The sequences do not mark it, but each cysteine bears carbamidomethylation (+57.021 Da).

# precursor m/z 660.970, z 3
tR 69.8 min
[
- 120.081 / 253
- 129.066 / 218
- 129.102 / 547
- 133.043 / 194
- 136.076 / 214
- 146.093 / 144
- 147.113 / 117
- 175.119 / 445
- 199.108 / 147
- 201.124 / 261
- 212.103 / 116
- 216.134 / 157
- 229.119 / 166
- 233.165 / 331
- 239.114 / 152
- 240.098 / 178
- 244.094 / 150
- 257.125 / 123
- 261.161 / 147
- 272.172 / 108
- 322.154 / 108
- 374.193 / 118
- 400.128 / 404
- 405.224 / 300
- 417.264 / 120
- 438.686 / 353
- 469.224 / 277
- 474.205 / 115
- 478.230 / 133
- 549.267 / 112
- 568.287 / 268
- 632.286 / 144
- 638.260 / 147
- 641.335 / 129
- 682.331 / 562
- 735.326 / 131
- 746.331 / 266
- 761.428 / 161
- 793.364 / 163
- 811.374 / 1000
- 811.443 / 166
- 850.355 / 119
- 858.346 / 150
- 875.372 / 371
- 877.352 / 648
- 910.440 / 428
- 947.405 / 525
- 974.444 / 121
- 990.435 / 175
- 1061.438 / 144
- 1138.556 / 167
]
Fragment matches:
120.081: imm. F
133.043: imm. C(cam)
136.076: imm. Y
175.119: y_1
239.114: b_2-H2O
240.098: b_2-NH3
257.125: b_2
322.154: y_2
400.128: b_3-NH3
405.224: y_3-CH4SO
438.686: b_7-H2O²⁺
469.224: y_3
478.230: internal-FSKD
568.287: y_4-CH4SO
632.286: y_4
682.331: y_5-CH4SO
746.331: y_5
811.374: y_6-CH4SO
858.346: y_6-NH3
875.372: y_6
877.352: b_7-NH3
910.440: y_7-CH4SO
974.444: y_7
990.435: b_8-NH3
1138.556: y_9-CH4SO
Likeliest peptide: QQCFSKDIVENYFM[Oxidation]R
ID confidence: almost certain, 99%
PTMs: oxidation on M14
Intensity explained: 61%
Protein match: Transcription intermediary factor 1-beta (TRIM28, Q13263)
Organism: Homo sapiens

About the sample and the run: Organism: Homo sapiens. Conditions of this sample: clinical group: histologically normal; time: fetal; material: heart; extract: basic reversed-phase peptide fractionation; method: basic reversed-phase fractionation, LTQ Orbitrap Elite; fraction: 10. Protease used: trypsin. The data were collected using HCD fragmentation.